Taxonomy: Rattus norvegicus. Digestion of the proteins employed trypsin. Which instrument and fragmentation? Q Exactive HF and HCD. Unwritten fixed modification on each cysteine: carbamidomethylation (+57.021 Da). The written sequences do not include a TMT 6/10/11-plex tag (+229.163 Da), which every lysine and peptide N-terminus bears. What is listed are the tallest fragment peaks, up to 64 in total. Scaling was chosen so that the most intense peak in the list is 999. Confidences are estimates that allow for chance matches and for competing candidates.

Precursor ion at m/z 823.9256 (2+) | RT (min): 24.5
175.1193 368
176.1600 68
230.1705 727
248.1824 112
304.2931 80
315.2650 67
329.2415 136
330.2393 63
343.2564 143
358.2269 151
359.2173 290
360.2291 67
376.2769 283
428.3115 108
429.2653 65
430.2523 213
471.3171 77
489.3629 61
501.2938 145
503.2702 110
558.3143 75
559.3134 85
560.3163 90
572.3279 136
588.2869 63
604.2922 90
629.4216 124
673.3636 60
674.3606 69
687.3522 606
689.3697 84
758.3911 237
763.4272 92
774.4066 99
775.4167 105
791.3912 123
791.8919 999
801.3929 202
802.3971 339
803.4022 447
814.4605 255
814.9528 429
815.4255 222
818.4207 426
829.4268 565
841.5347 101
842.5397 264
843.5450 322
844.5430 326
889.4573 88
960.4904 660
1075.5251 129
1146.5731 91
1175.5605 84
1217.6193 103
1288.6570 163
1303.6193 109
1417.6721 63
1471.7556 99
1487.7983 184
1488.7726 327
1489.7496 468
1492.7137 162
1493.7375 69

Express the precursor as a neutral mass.
Computed: 1645.837 Da. Method: (m/z − 1.00728) × 2.

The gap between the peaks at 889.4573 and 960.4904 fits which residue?
Peak-to-peak difference 71.0331; matches alanine (A), residue mass 71.0371.

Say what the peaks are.
175.1193,y1
818.4207,y8
889.4573,y9
960.4904,y10
1075.5251,y11
1146.5731,y12
1217.6193,y13
1288.6570,y14
359.2173,b1
430.2523,b2
501.2938,b3
572.3279,b4
687.3522,b5
758.3911,b6
829.4268,b7
801.3929,y8-NH3
815.4255,parent-NH3²⁺
230.1705,intact tag

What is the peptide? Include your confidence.
- EAAADAAPGPSASFR	firm, 99%

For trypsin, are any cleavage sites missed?
No missed cleavages.